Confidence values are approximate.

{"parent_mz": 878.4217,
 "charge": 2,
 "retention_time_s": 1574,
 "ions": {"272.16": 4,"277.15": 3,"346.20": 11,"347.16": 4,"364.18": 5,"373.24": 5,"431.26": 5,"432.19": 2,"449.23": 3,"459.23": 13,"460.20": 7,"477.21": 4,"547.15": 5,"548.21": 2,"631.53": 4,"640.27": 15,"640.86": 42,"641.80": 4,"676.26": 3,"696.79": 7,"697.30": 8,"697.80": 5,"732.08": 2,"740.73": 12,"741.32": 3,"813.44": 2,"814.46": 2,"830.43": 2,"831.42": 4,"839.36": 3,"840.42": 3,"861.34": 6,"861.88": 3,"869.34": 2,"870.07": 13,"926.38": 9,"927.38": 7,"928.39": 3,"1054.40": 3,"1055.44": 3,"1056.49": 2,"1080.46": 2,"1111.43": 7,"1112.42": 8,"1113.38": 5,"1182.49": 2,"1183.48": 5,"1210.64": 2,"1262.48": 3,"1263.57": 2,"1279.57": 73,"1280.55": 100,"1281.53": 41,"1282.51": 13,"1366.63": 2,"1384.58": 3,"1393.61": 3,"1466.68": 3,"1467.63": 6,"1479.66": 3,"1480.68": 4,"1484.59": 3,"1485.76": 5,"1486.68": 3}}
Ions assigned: 547.15 [y6], 1480.68 [b16], 1279.57 [b14-NH3], 548.21 [y6 13C]
Proposed sequence: DSAVAAPVLGAEQSSPEGA (very weak)
Measured neutral mass: 1754.829 Da

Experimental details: Species sampled: Homo sapiens. Proteolysis: trypsin. MS/MS acquired on LTQ Orbitrap Velos. Fragment m/z values are accurate only to about 0.5.